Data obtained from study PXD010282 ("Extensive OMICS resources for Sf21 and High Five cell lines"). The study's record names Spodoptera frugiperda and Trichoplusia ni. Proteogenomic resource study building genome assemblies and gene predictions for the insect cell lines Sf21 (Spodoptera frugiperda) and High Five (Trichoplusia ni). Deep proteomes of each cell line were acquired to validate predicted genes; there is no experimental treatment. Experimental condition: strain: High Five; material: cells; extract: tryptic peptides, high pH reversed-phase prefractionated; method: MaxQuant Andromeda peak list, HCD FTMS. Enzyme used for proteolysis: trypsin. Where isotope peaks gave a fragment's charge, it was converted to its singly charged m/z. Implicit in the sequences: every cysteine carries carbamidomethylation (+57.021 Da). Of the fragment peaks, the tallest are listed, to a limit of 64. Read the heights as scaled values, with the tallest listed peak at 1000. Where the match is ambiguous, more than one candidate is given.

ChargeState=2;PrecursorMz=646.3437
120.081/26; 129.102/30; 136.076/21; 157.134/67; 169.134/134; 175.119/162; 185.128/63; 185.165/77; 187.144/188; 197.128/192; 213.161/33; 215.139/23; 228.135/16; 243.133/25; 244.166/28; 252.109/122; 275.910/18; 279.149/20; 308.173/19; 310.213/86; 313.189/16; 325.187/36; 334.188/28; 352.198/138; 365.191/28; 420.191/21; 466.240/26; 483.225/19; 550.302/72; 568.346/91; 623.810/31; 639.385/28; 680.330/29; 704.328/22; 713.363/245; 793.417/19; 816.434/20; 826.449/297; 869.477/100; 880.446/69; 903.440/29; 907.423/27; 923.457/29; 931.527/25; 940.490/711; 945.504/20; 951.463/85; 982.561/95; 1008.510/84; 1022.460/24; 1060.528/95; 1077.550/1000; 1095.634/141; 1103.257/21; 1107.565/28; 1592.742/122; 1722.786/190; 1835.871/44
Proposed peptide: TIHNLYIFDR (99%)
PTMs: none | Intensity explained: 63% | Bond coverage: 6 of 9 | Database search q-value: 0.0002 | Taxon: Trichoplusia ni | Stretches of unproven order: T1-I2, I7-D9
Fragment annotation:
imm(F): 120.081
imm(Y): 136.076
y1: 175.119
a2: 187.144
b2-H2O: 197.128
b2: 215.139
internal NL: 228.135
internal HN: 252.109
b3-H2O: 334.188
b3: 352.198
internal IHN: 365.191
y3-NH3: 420.191
b4: 466.240
y4: 550.302
y5: 713.363
y6: 826.449
y7-NH3: 923.457
y7: 940.490
y8-NH3: 1060.528
y8: 1077.550